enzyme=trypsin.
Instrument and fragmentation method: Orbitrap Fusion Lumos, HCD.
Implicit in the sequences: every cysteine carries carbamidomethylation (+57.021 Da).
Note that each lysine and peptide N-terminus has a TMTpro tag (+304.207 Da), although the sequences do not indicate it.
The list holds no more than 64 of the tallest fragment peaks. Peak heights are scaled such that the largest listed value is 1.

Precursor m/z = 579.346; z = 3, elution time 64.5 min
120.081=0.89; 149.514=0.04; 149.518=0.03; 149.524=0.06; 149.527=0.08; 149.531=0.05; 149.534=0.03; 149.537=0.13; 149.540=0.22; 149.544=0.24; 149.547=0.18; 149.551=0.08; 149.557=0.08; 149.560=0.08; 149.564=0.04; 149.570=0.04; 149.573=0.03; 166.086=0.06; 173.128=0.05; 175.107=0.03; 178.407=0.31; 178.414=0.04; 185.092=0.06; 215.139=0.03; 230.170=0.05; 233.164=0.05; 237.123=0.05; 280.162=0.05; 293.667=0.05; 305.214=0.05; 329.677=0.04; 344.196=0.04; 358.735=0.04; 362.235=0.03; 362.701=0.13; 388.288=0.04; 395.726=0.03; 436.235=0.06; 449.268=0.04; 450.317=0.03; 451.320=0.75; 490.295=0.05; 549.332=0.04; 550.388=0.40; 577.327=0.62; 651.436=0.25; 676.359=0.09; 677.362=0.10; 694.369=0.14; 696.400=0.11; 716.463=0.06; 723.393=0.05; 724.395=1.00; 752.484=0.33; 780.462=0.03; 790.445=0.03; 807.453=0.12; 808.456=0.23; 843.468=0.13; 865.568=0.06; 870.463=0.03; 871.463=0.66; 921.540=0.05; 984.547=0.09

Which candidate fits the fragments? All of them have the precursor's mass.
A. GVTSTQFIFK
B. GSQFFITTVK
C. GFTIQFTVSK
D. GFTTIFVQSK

Candidate B: GSQFFITTVK. Number of matched b and y ions: 2 for A, 11 for B, 2 for C and 2 for D.

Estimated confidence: 99%
Matched peaks:
451.32: y_1 +K
550.39: y_2 +V
651.44: y_3 +T
752.48: y_4 +T
865.57: y_5 +I
362.24: b_1 +G
449.27: b_2 +S
577.33: b_3 +Q
724.40: b_4 +F
871.46: b_5 +F
984.55: b_6 +I
549.33: a_3
696.40: a_4
843.47: a_5
215.14: IT internal
120.08: imm. F
305.21: cleaved tag